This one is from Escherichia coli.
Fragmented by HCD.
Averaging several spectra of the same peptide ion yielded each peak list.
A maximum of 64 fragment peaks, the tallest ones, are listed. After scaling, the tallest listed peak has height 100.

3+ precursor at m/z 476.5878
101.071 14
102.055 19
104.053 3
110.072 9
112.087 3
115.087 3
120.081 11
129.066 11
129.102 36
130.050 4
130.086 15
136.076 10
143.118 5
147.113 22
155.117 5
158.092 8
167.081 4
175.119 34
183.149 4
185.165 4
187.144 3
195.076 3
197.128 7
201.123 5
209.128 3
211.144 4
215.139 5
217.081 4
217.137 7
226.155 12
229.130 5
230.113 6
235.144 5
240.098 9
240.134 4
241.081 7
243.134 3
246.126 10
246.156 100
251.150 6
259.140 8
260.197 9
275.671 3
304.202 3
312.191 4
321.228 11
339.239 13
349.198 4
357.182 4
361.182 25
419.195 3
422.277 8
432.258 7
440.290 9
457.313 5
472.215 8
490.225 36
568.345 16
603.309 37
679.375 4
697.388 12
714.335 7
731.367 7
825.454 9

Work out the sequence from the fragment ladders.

For precursor m/z 476.5878 and charge 3+: neutral mass 1426.742 Da.

The y-ion series, read from the C-terminus, with a start of 19.018 (water plus a proton):
y1 175.119: +156.101 = R
y2 246.156: +71.037 = A
y3 361.182: +115.026 = D
y4 490.225: +129.043 = E
y5 603.309: +113.084 = L/I
y6 731.367: +128.058 = Q
Last y ion to MH+: 696.38 = a stretch of undetermined residues

We read the b series from the N-terminus, starting from a proton (1.007):
b2 226.155: +225.148 = a gap consistent with K + P
b3 339.239: +113.084 = L/I
b4 440.290: +101.051 = T
b5 568.345: +128.055 = Q
b6 697.388: +129.043 = E
b7 825.454: +128.066 = Q

What the steps support is [gap 225.148]LTQEQLEDAR; they leave the rest open. Each L may be isoleucine.

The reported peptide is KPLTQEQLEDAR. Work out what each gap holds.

The gap of 225.148 is KP, calculated 225.148.
Total: 1426.742 Da calculated, 1426.742 Da from the precursor.

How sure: 0.99
Peak labels:
175.119,y1
246.156,y2
361.182,y3
490.225,y4
603.309,y5
731.367,y6
226.155,b2
339.239,b3
440.290,b4
568.345,b5
697.388,b6
349.198,b6^2
825.454,b7
158.092,y1-NH3
229.130,y2-NH3
472.215,y4-H2O
714.335,y6-NH3
357.182,y6-H2O^2
209.128,b2-NH3
321.228,b3-H2O
422.277,b4-H2O
275.671,b5-H2O^2
679.375,b6-H2O
183.149,internal-PL-CO
187.144,internal-LT-CO
197.128,internal-LT-H2O
211.144,internal-PL
215.139,internal-LT
230.113,internal-TQ
243.134,internal-LE
312.191,internal-PLT
101.071,immonium Q
102.055,immonium E
112.087,immonium R-NH3